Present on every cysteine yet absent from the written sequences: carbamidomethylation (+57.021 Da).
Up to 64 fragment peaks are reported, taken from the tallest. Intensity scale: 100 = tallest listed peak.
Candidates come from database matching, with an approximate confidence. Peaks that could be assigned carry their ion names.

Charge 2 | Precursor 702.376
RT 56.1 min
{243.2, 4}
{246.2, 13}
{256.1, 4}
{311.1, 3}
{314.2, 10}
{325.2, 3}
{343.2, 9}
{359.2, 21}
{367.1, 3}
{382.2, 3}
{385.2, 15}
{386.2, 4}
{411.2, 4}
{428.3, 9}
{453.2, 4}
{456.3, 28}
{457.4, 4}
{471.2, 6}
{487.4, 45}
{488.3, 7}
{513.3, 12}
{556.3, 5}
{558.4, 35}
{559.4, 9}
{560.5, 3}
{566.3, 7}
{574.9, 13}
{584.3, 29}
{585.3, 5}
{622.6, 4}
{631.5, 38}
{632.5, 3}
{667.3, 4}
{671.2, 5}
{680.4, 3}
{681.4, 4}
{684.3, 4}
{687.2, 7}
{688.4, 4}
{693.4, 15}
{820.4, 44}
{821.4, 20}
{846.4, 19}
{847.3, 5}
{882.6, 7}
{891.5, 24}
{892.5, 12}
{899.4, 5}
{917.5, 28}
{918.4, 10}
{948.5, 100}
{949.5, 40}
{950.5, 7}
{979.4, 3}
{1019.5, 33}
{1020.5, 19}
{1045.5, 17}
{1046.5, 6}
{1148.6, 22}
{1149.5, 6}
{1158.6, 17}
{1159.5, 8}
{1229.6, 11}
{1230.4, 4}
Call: none found
Precursor neutral mass: 1402.737 Da

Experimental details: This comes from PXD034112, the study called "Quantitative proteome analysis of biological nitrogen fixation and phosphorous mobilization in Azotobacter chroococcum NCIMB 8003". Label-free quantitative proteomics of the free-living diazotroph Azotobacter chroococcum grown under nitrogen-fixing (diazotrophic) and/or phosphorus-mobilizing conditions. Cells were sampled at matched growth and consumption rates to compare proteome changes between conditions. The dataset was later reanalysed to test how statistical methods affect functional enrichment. The sample: organism: Azotobacter chroococcum; strain: NCIMB 8003; material: cells. Enzyme used for proteolysis: trypsin. Instrument: Orbitrap Fusion (fragmentation by CID). Fragment masses are of low resolution, good to about 0.5 m/z.